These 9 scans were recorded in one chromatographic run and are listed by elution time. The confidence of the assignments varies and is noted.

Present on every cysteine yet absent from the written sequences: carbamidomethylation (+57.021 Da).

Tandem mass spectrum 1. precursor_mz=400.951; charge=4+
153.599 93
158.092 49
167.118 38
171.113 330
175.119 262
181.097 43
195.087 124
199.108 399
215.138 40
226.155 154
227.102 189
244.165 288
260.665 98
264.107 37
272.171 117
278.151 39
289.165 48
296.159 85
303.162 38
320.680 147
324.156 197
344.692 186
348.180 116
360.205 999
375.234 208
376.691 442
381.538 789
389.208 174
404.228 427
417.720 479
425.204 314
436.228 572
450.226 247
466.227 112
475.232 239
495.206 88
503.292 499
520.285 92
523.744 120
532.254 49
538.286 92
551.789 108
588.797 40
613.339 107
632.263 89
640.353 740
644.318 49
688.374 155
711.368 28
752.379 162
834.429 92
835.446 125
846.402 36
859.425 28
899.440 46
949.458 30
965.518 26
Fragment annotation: 175.119 -> y1, 375.234 -> y3, 503.292 -> y4, 640.353 -> y5, 320.680 -> y5 2+, 389.208 -> y6 2+, 834.429 -> y7, 417.720 -> y7 2+, 949.458 -> y8, 475.232 -> y8 2+, 532.254 -> y9 2+, 588.797 -> y10 2+, 199.108 -> b2, 296.159 -> b3, 425.204 -> b4, 538.286 -> b5, 158.092 -> y1-NH3, 466.227 -> y8-H2O 2+, 523.744 -> y9-NH3 2+, 644.318 -> y11-H2O 2+, 181.097 -> b2-H2O, 278.151 -> b3-H2O, 171.113 -> a2, 195.087 -> internal GH, 227.102 -> internal PE, 324.156 -> internal PPE
Leading candidate: TPPEINN[+0.9840]GHHQSLR [98%]
Molecular formula: C67H105N23O23; Calculated mass: 1599.7754 Da; Intensity explained: 47%; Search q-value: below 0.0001; From protein: Uncharacterized protein (LOC106570873, A0ABM3CXL7); Measured neutral mass: 1599.775 Da

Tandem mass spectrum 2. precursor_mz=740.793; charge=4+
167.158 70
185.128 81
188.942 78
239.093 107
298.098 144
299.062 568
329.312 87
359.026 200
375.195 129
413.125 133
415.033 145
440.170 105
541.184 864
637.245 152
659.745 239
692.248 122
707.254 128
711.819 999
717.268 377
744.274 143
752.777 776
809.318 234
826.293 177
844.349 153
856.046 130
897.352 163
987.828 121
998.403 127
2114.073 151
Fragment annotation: 375.195 -> y3, 659.745 -> y11 2+, 440.170 -> y11 3+, 717.268 -> y12 2+, 752.777 -> y13 2+, 809.318 -> y14 2+, 298.098 -> b2, 413.125 -> b3, 541.184 -> b4, 897.352 -> b8, 998.403 -> b9, 744.274 -> y13-NH3 2+, 707.254 -> b6-H2O, 185.128 -> internal AI
Leading candidate: HCDQPSTATNCAIAN[+0.9840]GGCDHECQNNK [85%]; something else [15%]
Molecular formula: C112H174N40O47S4; Calculated mass: 2959.1338 Da; Intensity explained: 53%; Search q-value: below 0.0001; From protein: Vitamin K-dependent protein C (proc, A0A1S3LUK3); Measured neutral mass: 2959.143 Da

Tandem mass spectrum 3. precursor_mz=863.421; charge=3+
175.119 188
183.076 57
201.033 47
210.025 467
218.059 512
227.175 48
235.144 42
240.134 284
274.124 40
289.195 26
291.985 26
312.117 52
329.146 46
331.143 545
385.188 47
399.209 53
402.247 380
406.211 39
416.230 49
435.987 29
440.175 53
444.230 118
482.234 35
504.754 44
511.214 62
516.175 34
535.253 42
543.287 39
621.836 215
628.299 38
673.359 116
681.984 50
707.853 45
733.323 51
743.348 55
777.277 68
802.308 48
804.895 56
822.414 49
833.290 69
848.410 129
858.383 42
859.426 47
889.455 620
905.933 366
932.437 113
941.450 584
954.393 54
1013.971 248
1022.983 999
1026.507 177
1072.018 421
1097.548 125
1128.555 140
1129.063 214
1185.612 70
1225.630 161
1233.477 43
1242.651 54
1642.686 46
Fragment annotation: 175.119 -> y1, 402.247 -> y3, 673.359 -> y6, 859.426 -> y8, 1242.651 -> y11, 621.836 -> y11 2+, 707.853 -> y13 2+, 804.895 -> y15 2+, 848.410 -> y16 2+, 905.933 -> y17 2+, 941.450 -> y18 2+, 1022.983 -> y19 2+, 1129.063 -> y21 2+, 1185.612 -> y22 2+, 218.059 -> b2, 331.143 -> b3, 444.230 -> b4, 543.287 -> b5, 1225.630 -> y11-NH3, 932.437 -> y18-H2O 2+, 1013.971 -> y19-H2O 2+, 416.230 -> a4, 227.175 -> internal LL, 274.124 -> internal CL
Leading candidate: GCLLVYAN[+0.9840]SGHGDNLRGEVGDQVR selected as M+1 [90%]
Molecular formula: C107H171N35O38S; Calculated mass: 2586.2245 Da; Intensity explained: 60%; From protein: NAD(P)(+)--arginine ADP-ribosyltransferase (LOC106602776, A0A1S3RFN6); Measured neutral mass: 2587.241 Da (M+1 peak)

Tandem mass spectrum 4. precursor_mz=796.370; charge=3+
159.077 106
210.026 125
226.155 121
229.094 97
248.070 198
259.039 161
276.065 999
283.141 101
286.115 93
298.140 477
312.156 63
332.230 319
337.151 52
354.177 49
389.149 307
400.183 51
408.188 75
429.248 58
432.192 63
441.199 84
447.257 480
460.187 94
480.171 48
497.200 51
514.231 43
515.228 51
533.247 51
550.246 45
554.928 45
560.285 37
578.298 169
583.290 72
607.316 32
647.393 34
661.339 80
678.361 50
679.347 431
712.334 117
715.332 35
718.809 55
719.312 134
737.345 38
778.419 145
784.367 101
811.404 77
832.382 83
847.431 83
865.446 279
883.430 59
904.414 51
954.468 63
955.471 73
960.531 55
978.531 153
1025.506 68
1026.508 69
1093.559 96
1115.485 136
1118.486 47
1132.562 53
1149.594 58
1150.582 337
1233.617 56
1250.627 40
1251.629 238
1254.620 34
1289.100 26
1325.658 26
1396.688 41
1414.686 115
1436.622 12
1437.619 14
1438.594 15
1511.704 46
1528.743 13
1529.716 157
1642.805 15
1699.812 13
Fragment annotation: 332.230 -> y3, 447.257 -> y4, 578.298 -> y5, 679.347 -> y6, 778.419 -> y7, 865.446 -> y8, 978.531 -> y9, 1093.559 -> y10, 1150.582 -> y11, 1251.629 -> y12, 1414.686 -> y13, 1529.716 -> y14, 1642.805 -> y15, 1699.812 -> y16, 276.065 -> b2, 389.149 -> b3, 460.187 -> b4, 429.248 -> y4-H2O, 661.339 -> y6-H2O, 847.431 -> y8-H2O, 1132.562 -> y11-H2O, 1233.617 -> y12-H2O, 1396.688 -> y13-H2O, 1511.704 -> y14-H2O, 248.070 -> a2, 432.192 -> a4, 159.077 -> internal TG, 229.094 -> internal NN, 286.115 -> internal NNG, 400.183 -> internal NGLD
Leading candidate: DCLANNGLDYTGDLSVTMN[+0.9840]GKK [99%]
Molecular formula: C98H159N27O38S2; Calculated mass: 2386.0781 Da; Intensity explained: 61%; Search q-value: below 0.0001; From protein: Prothrombin (LOC106561958, A0A1S3KUC3); Measured neutral mass: 2386.088 Da

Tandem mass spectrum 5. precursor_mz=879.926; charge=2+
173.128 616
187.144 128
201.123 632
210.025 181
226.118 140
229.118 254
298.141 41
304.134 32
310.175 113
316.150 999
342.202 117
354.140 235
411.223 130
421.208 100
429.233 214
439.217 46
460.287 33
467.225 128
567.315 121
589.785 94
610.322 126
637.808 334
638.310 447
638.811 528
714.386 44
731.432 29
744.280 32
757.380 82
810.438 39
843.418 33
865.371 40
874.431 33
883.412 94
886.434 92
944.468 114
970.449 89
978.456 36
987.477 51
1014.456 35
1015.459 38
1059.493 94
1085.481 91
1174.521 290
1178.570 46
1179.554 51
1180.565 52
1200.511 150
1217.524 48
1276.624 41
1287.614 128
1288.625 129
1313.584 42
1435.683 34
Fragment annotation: 310.175 -> y2, 439.217 -> y3, 610.322 -> y4, 757.380 -> y5, 886.434 -> y6, 987.477 -> y7, 1217.524 -> y9, 201.123 -> b2, 316.150 -> b3, 429.233 -> b4, 421.208 -> y3-H2O, 970.449 -> y7-NH3, 1085.481 -> y8-NH3, 1200.511 -> y9-NH3, 1313.584 -> y10-NH3, 298.141 -> b3-H2O, 411.223 -> b4-H2O, 173.128 -> a2, 229.118 -> internal ID, 342.202 -> internal IDL
Leading candidate: SIDLLDDTEFK[+43.0058]EYK [85%]; something else [15%]
Molecular formula: C78H119N17O29; Calculated mass: 1757.8360 Da; Intensity explained: 51%; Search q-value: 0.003; From protein: Apolipoprotein A-I (APOA1, B5XBH3); Measured neutral mass: 1757.837 Da

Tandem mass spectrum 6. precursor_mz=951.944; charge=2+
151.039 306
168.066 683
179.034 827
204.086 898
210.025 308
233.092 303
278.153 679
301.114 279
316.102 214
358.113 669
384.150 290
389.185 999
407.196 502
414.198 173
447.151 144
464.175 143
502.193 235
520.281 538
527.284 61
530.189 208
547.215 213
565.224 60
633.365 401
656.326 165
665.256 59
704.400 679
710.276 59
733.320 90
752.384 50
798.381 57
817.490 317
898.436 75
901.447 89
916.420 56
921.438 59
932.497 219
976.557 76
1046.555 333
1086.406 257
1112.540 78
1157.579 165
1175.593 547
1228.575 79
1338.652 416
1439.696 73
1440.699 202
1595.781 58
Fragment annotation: 278.153 -> y2, 407.196 -> y3, 520.281 -> y4, 633.365 -> y5, 704.400 -> y6, 817.490 -> y7, 932.497 -> y8, 1046.555 -> y9, 1175.593 -> y10, 1338.652 -> y11, 1439.696 -> y12, 464.175 -> b4, 565.224 -> b5, 1086.406 -> b9, 389.185 -> y3-H2O, 1157.579 -> y10-H2O, 447.151 -> b4-NH3, 547.215 -> b5-H2O, 710.276 -> b6-H2O, 301.114 -> internal N[+0.9840]AN, 414.198 -> internal NDIA
Leading candidate: YN[+0.9840]ANTYENDIALIEMK [90%]; YNAN[+0.9840]TYENDIALIEMK [5%]
The peaks do not settle the modification site.
Molecular formula: C83H127N19O30S; Calculated mass: 1901.8717 Da; Intensity explained: 54%; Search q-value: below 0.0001; From protein: LOW QUALITY PROTEIN: complement factor I (cfi, A0ABM3EF61); Measured neutral mass: 1901.873 Da

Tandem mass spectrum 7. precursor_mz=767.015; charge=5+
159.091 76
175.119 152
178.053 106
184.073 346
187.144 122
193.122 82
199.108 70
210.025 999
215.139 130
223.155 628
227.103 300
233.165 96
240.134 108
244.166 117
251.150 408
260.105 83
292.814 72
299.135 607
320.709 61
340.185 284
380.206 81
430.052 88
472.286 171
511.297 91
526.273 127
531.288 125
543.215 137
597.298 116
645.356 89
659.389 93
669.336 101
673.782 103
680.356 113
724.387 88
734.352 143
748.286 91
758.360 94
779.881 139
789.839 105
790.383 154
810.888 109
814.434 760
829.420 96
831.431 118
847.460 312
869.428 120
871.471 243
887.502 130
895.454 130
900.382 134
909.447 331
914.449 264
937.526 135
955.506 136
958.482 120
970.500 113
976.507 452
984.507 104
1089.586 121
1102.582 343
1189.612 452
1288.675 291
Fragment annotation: 175.119 -> y1, 531.288 -> y4, 659.389 -> y5, 847.460 -> y7, 976.507 -> y8, 1089.586 -> y9, 887.502 -> y15 2+, 251.150 -> b2, 511.297 -> b4, 669.336 -> b11 2+, 958.482 -> y8-H2O, 380.206 -> b3-H2O, 914.449 -> b16-NH3 2+, 970.500 -> b17-H2O 2+, 223.155 -> a2
Leading candidate: HIFLPFSHQTEYGVSTLVKQTLTLLETSKINER selected as M+1 [85%]; something else [15%]
Molecular formula: C174H277N45O52; Calculated mass: 3829.0414 Da; Intensity explained: 26%; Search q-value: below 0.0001; From protein: Apolipoprotein B-100 (LOC106571178, A0A1S3M854); Measured neutral mass: 3830.039 Da (M+1 peak)

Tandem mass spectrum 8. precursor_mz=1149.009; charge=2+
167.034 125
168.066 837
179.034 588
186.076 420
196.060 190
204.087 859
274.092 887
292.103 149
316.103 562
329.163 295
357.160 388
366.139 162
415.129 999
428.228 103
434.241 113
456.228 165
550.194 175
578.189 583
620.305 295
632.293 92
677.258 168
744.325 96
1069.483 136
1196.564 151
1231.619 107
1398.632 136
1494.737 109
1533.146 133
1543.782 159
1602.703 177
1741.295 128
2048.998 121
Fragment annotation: 434.241 -> y3, 620.305 -> y5, 1196.564 -> y10, 1398.632 -> y12
Leading candidate: CDVGYVGFAMTTTCLGETWK selected as M+1 [90%]
Molecular formula: C100H150N24O32S3; Calculated mass: 2295.0010 Da; Intensity explained: 7%; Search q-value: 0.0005; From protein: C4b-binding protein alpha chain-like isoform X1 (LOC106612146, A0ABM3FA09); Measured neutral mass: 2296.003 Da (M+1 peak)

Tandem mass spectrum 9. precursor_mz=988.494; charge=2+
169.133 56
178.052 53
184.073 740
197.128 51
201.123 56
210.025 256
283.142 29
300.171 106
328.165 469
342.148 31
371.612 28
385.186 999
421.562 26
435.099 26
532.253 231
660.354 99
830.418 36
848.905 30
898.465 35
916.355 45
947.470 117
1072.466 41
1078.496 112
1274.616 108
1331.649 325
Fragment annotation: 660.354 -> y6, 947.470 -> y9, 1078.496 -> y10, 1274.616 -> y12, 1331.649 -> y13, 328.165 -> b2, 385.186 -> b3, 532.253 -> b4, 898.465 -> b8, 300.171 -> a2, 169.133 -> internal PV-CO, 197.128 -> internal PV
Leading candidate: [+27.9949]-WLGFLGPVMSAEEGDVIK [40%]; something else [60%]
Measured neutral mass: 1974.973 Da

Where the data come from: Organism of origin: Salmo salar. Atlantic salmon were fed a fishmeal control diet or diets with soybean meal and/or Candida utilis yeast to study distal intestine responses and plasma proteome changes. Plasma from four fish per diet (fishmeal, soybean meal, soybean meal plus 200 g/kg C. utilis, fishmeal plus 200 g/kg C. utilis) was sampled after 30 days of feeding and analysed by label-free proteomics. Experimental condition: material: blood plasma. Peptides were generated by digestion with trypsin. The mass spectrometer was Q Exactive.